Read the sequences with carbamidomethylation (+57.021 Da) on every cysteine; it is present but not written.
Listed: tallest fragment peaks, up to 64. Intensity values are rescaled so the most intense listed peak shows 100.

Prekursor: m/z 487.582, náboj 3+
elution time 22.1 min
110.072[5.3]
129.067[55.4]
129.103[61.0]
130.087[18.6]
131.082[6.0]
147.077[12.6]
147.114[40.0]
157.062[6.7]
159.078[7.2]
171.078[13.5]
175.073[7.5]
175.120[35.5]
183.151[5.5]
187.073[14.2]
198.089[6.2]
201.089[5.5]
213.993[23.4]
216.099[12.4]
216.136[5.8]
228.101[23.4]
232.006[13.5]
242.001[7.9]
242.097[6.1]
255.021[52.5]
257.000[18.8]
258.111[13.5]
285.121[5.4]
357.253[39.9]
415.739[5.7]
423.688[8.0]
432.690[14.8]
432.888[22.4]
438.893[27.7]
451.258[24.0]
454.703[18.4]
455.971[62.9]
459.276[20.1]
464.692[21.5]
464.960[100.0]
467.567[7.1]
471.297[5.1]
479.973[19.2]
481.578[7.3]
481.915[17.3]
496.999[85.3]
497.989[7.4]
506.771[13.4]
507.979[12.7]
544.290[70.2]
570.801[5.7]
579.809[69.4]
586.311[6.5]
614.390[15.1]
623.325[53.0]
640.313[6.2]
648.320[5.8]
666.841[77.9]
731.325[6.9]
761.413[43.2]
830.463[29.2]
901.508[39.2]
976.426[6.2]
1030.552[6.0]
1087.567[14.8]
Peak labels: {"147.114": "y1 +K", "357.253": "y3 +PL", "614.390": "y5 +KE", "830.463": "y7 +SE", "415.739": "y7(2+)", "901.508": "y8 +A", "451.258": "y8(2+)", "1030.552": "y9 +E", "1087.567": "y10 +G", "544.290": "y10(2+)", "579.809": "y11(2+) +A", "623.325": "y12(2+) +S", "666.841": "y13(2+) +S", "129.067": "b2 +GA", "216.099": "b3 +S", "129.103": "y1-H2O", "130.087": "y1-NH3", "506.771": "y9-H2O(2+)", "570.801": "y11-H2O(2+)", "198.089": "b3-H2O", "285.121": "b4-H2O", "481.578": "precursor-H2O(3+)", "131.082": "internal AS-CO", "147.077": "internal SS-CO", "157.062": "internal SS-H2O", "159.078": "internal AS", "175.073": "internal SS", "187.073": "internal GE", "201.089": "internal EA", "258.111": "internal AGE"}
ID: GASSAGEASEKEPLK [99%]
Elemental formula: C60H101N17O25
Calculated mass: 1459.7155 Da
Intensity explained: 50%
Bonds covered: 10 of 14
Measured neutral mass: 1459.724 Da
Order taken from the database: G1-A2, S9-E10, K11-E12, P13-L14

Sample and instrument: Species of origin: Homo sapiens. The proteins were cleaved with trypsin. Precursor fragmentation: HCD.